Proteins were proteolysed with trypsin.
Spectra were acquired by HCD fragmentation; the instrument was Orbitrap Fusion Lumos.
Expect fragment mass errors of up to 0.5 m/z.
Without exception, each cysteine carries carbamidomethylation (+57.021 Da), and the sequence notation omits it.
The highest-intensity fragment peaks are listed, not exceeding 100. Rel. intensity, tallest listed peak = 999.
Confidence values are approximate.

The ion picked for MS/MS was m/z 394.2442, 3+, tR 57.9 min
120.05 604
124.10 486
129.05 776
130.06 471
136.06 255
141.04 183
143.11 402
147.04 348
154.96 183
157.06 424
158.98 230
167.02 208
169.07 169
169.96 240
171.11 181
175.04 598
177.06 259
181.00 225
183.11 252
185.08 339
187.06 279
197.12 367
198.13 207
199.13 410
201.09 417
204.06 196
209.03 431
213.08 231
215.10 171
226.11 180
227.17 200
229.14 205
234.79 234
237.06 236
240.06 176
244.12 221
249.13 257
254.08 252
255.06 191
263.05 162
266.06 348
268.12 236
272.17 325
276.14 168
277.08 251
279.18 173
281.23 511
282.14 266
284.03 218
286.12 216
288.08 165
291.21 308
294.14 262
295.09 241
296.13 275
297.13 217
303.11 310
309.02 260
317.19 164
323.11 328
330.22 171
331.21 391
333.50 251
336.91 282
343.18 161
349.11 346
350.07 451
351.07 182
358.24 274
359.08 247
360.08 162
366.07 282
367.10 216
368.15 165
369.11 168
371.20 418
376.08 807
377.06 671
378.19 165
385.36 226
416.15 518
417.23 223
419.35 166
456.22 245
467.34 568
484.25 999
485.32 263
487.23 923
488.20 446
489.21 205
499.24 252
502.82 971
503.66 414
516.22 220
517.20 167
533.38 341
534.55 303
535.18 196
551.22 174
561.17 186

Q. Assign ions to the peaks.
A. 175.04 = y1, 303.11 = y2, 416.15 = y3, 487.23 = y4, 349.11 = y6(2+), 533.38 = y9(2+), 215.10 = b2, 371.20 = b3, 484.25 = b4, 291.21 = b5(2+), 157.06 = y1-18, 187.06 = a2, 343.18 = a3, 485.32 = b4 isotope

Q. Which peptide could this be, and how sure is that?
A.
- DVRLPIALQR - 99%

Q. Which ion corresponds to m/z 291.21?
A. m/z 291.21 corresponds to b5(2+), i.e. the first 5 residues (DVRLP), charge 2+.

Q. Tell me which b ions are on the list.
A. b2, b3, b4 and b5.

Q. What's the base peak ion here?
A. The peak at m/z 484.25 comes from b4, that is, the first 4 residues (DVRL), charge 1+.

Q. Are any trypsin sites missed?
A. 1; cleavage was missed after R3.